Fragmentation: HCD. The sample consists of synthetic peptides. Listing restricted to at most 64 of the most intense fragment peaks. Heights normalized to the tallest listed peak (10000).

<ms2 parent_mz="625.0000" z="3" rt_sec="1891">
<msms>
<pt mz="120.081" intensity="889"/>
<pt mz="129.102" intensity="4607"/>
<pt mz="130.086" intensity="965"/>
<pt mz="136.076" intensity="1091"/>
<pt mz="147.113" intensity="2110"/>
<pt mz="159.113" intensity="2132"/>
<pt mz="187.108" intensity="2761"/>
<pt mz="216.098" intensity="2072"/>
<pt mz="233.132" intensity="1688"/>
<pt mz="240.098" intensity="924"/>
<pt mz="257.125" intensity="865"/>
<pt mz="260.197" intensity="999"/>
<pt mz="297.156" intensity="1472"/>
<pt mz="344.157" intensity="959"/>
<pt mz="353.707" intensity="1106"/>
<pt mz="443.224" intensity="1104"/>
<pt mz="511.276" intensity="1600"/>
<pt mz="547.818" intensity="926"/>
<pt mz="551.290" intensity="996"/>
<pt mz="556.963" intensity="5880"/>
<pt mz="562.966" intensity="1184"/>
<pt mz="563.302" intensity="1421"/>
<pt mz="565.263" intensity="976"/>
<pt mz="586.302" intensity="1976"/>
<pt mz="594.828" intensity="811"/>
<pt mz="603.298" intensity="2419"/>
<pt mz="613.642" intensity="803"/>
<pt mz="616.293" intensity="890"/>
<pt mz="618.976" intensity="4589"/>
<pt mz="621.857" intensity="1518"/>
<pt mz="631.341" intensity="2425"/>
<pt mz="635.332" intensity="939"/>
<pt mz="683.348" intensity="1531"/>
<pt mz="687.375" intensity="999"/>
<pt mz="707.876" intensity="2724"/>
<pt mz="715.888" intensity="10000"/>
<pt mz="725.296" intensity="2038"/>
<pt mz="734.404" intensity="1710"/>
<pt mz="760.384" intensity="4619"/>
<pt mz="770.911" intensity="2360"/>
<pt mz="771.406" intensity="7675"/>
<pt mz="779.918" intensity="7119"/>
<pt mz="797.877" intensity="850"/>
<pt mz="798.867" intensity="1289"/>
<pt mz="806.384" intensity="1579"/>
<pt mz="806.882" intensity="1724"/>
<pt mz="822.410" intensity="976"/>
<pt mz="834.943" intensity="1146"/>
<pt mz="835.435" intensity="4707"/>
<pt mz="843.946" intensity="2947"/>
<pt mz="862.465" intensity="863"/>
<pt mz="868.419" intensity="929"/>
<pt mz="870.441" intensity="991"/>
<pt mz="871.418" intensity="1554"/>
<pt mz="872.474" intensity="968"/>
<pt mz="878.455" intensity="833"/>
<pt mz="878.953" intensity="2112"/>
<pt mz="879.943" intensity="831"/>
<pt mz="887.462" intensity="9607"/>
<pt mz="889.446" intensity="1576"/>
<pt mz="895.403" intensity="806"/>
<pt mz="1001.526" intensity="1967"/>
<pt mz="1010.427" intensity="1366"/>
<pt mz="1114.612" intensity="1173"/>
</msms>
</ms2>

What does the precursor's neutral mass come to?
Multiplying (m/z − 1.00728) by 3 gives a neutral mass of 1871.978 Da.

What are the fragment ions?
147.113: y1, 260.197: y2, 631.341: y5, 760.384: y6, 1001.526: y8, 1114.612: y9, 621.857: y10(2+), 687.375: y11(2+), 715.888: y12(2+), 779.918: y13(2+), 843.946: y14(2+), 562.966: y14(3+), 887.462: y15(2+), 187.108: b2, 443.224: b4, 872.474: b8, 129.102: y1-H2O, 130.086: y1-NH3, 871.418: y7-NH3, 770.911: y13-H2O(2+), 771.406: y13-NH3(2+), 834.943: y14-H2O(2+), 835.435: y14-NH3(2+), 878.455: y15-H2O(2+), 878.953: y15-NH3(2+), 297.156: b3-H2O, 159.113: a2, 216.098: internal SQ, 257.125: internal QQ, 344.157: internal SQQ, 563.302: y14(3+) M+1

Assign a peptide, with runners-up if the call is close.
VSQQGMKLLQENEQLK (99%)